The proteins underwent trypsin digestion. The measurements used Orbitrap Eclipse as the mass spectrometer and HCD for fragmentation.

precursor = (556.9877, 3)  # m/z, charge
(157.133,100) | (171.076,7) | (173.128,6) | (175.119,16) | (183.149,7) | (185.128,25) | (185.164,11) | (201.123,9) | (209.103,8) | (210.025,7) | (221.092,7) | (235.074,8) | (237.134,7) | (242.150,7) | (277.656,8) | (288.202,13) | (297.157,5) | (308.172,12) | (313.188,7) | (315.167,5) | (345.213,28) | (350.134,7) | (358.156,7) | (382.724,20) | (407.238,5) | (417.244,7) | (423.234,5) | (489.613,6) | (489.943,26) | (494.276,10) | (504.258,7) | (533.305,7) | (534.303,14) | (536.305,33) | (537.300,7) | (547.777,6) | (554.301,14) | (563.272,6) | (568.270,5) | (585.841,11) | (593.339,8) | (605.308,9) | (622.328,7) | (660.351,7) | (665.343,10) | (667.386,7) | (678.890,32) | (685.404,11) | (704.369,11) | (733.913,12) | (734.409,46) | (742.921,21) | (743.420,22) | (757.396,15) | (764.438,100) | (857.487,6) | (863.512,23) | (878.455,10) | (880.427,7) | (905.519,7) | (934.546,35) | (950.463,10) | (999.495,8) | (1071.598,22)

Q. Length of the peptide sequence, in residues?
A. 15 residues in total.

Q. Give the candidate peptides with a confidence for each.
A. ALQSVVHAVPLHELR - confident

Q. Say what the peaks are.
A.
764.438	y6+
157.133	a2+
734.409	y13-NH3++
934.546	y8+
536.305	y9++
678.890	y12++
185.128	b2+
863.512	y7+
743.420	y13++ iso1
1071.598	y9+
742.921	y13++
382.724	y6++
175.119	y1+
554.301	y4+
288.202	y2+
733.913	y13-H2O++
308.172	int VHA
585.841	y10++
277.656	y4++
209.103	int HA
667.386	y5+
242.150	int LQ
313.188	b3+
237.134	int VH
905.519	b9+
417.244	y3+
407.238	int VVHA
297.157	int QSV-H2O
315.167	int QSV
423.234	int SVVH